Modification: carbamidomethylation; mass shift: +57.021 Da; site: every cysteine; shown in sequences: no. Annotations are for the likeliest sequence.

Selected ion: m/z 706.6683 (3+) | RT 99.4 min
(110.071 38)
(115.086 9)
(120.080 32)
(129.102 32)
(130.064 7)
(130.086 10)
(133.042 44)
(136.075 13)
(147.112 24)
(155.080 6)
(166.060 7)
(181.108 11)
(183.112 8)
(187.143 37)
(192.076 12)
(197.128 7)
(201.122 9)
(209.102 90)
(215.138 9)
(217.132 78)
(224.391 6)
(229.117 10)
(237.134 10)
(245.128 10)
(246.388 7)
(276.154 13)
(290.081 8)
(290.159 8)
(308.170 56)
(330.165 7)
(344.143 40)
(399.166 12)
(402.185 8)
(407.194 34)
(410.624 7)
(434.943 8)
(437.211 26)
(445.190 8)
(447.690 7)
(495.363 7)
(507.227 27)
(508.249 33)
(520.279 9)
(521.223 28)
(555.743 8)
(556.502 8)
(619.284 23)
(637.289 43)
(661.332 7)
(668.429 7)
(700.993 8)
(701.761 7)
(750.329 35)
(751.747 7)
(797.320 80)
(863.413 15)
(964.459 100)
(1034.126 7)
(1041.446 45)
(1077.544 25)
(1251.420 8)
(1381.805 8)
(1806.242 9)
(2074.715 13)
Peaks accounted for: imm H 110.071 | imm F 120.080 | y1-18 129.102 | y1-17 130.086 | imm C(cam) 133.042 | y1 147.112 | a2 181.108 | internal IT-28 187.143 | internal IT-18 197.128 | internal VE-28 201.122 | b2 209.102 | internal IT 215.138 | internal PF-28 217.132 | internal VE 229.117 | internal HV 237.134 | internal PF 245.128 | y2 276.154 | internal EC 290.081 | b3-18 290.159 | b3 308.170 | internal TLD 330.165 | internal LDD 344.143 | b7^2 399.166 | y3 407.194 | b4 437.211 | internal TLDD 445.190 | b8^2 447.690 | b5 508.249 | y4 520.279 | b9^2 521.223 | b6-18 619.284 | b6 637.289 | y11^2 661.332 | precursor-17^3 700.993 | y6 750.329 | b7 797.320 | y7 863.413 | y8 964.459 | b9 1041.446 | y9 1077.544
Best match: AHVEAECPFITLDDLMEK
Assignment confidence: 99%
Modified residues: only the fixed ones | Molecular formula: C92H144N22O31S2 | Calculated monoisotopic mass: 2116.9809 Da | Mass error: +1.0 ppm | Explained intensity: 84% | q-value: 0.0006 | Specificity: one end was not made by the enzyme

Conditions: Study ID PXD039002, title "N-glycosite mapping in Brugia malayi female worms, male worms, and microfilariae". Species: Brugia malayi. The sample: material: whole worms; time: adult female; treatment: PNGase F deglycosylation in 18O water; extract: total tryptic peptides (no enrichment). The protein sample was treated with trypsin for digestion. MS/MS on Q Exactive, fragmentation by HCD.